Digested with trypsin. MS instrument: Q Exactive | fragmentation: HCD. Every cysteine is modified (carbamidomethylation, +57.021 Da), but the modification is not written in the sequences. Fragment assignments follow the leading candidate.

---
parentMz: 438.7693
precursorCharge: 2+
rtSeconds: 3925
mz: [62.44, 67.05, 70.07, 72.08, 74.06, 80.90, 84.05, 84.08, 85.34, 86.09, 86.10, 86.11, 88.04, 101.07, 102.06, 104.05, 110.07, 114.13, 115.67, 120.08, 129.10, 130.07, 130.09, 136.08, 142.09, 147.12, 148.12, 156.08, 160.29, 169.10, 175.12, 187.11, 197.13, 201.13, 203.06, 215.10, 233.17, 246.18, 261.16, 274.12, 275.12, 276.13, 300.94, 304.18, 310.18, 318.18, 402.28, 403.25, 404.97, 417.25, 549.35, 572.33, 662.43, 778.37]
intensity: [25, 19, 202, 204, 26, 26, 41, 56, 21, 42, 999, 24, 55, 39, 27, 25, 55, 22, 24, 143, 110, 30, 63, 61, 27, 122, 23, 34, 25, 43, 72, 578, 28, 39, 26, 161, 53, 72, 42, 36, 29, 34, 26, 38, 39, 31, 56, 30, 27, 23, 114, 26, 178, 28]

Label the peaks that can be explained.
| m/z | ion |
|---|---|
| 72.08 | imm(V) |
| 84.08 | imm(K-NH3) |
| 86.10 | imm(L/I) |
| 88.04 | a1 |
| 120.08 | imm(F) |
| 129.10 | y1-H2O |
| 130.09 | y1-NH3 |
| 147.12 | y1 |
| 148.12 | y1 iso1 |
| 187.11 | a2 |
| 215.10 | b2 |
| 233.17 | internal LF-CO |
| 246.18 | y2 |
| 261.16 | internal LF |
| 310.18 | b3-H2O |
| 318.18 | internal LFG |
| 402.28 | y4 |
| 549.35 | y5 |
| 662.43 | y6 |

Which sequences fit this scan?
#1 DVLFGVVK (confident, 98%)

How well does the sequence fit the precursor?
The theoretical m/z is 438.7631, which gives an error of +14.1 ppm.